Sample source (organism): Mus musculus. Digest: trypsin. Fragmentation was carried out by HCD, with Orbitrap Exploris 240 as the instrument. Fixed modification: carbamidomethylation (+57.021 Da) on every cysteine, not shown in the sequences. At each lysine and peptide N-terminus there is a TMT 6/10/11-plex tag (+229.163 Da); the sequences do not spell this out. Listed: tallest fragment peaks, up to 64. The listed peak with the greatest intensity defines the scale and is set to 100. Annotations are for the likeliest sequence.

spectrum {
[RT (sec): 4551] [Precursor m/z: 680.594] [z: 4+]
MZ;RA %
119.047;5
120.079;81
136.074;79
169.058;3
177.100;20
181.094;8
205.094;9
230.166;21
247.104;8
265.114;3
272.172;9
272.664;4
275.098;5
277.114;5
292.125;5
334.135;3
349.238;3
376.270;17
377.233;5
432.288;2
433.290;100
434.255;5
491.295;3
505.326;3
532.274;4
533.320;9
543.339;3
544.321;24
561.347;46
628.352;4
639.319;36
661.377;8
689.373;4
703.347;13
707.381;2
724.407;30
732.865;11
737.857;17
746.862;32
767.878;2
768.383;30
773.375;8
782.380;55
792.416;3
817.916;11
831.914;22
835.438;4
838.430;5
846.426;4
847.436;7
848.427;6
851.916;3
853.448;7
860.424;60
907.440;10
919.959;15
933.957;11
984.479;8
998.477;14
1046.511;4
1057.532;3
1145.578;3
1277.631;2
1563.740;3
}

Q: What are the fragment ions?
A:
* 376.270 = y1
* 433.290 = y2
* 561.347 = y3
* 724.407 = y4
* 853.448 = y5
* 1057.532 = y7
* 377.233 = b1
* 434.255 = b2
* 533.320 = b3
* 661.377 = b4
* 792.416 = b5
* 907.440 = b6
* 532.274 = b7++
* 1277.631 = b9
* 639.319 = b9++
* 703.347 = b10++
* 746.862 = b11++
* 782.380 = b12++
* 831.914 = b13++
* 860.424 = b14++
* 933.957 = b15++
* 998.477 = b16++
* 543.339 = y3-H2O
* 544.321 = y3-NH3
* 272.664 = y3-NH3++
* 707.381 = y4-NH3
* 835.438 = y5-H2O
* 1046.511 = b7-NH3
* 1145.578 = b8-NH3
* 737.857 = b11-H2O++
* 773.375 = b12-H2O++
* 851.916 = b14-NH3++
* 349.238 = a1
* 505.326 = a3
* 177.100 = internal GF-CO
* 205.094 = internal GF
* 277.114 = internal FE
* 292.125 = internal YQ
* 334.135 = internal GFE
* 120.079 = immonium F
* 136.074 = immonium Y
* 230.166 = tag ion

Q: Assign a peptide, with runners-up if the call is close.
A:
- FGVQMDRVDQSAVGFEYQGK 99%

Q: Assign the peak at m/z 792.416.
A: m/z 792.416 = b5; the first 5 residues (FGVQM), charge 1+.

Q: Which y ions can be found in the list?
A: y1, y2, y3, y4, y5 and y7.

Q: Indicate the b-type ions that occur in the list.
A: b1, b2, b3, b4, b5, b6, b7, b9, b10, b11, b12, b13, b14, b15 and b16.